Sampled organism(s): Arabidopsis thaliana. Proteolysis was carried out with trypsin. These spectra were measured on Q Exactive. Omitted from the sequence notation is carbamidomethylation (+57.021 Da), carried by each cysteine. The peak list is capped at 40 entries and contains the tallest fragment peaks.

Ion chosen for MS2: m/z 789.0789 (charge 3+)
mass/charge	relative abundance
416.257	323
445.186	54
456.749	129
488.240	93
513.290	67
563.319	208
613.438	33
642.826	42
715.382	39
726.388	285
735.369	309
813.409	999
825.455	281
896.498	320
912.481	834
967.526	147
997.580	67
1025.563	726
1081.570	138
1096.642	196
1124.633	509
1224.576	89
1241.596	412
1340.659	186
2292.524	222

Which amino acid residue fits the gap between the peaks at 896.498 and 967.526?
The distance between the peaks is 71.028, which fits the residue mass of alanine (A), 71.037.

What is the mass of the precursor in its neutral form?
Neutral mass = 3 × (m/z − 1.00728) = 2364.215 Da.

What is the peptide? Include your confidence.
RTETPLDVLVCNAAVYFPTAK
ID confidence: very high

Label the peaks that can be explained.
416.26 y(4); 445.19 VCNA internal; 456.75 b(8)(2+); 488.24 b(4); 513.29 b(9)(2+); 563.32 y(5); 642.83 b(11)(2+); 726.39 y(6); 735.37 b(13)(2+); 813.41 b(7); 825.46 y(7); 896.50 y(8); 912.48 b(8); 967.53 y(9); 1025.56 b(9); 1081.57 y(10); 1096.64 a(10); 1124.63 b(10); 1224.58 y(11)-NH3; 1241.60 y(11); 1340.66 y(12)